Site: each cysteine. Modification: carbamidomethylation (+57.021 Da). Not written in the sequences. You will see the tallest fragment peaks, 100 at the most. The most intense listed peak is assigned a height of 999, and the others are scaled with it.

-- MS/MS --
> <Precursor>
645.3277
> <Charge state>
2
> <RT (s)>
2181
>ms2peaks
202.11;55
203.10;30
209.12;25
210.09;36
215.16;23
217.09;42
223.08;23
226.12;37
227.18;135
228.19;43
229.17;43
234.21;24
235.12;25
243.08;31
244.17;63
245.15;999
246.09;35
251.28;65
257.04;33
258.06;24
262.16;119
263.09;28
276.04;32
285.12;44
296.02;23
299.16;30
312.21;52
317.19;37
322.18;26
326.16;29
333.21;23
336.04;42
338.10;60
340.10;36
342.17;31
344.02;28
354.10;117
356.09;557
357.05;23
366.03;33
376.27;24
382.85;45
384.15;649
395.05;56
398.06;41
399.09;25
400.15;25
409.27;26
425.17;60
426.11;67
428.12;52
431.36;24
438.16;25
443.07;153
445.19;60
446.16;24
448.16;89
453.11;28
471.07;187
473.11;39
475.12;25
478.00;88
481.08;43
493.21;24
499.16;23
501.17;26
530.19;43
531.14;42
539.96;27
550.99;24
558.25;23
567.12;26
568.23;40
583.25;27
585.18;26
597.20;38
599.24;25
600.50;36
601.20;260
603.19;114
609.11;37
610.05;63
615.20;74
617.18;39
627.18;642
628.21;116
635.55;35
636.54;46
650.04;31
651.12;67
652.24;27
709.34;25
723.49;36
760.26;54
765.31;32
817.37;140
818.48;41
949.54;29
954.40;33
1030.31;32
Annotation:
- y3, 317.19
- y8, 817.37
- y9, 954.40
- y9++, 478.00
- b3, 336.04
- b4, 473.11
- b5, 530.19
- b6, 627.18
- b10, 1030.31
- b6 isotope, 628.21
- y8 isotope, 818.48
Top candidate: GMFHGPAFQGIK, good, 90%
Molecular formula: C60H88N16O14S; Mass error: +1.7 ppm; Intensity explained: 17%; Organism: Bacillus subtilis; Residues the ladder does not order: G1-F3, A7-Q9, I11-K12

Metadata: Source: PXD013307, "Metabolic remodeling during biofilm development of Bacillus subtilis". The specimen is from Bacillus subtilis subsp. subtilis NCIB 3610 = ATCC 6051 = DSM 10. Conditions of this sample: strain: NCIB 3610; material: pellicle biofilm cells; time: 28 h. Proteolysis: trypsin. Fragmentation was done with HCD. MS2 resolution: low (0.5 m/z tolerance).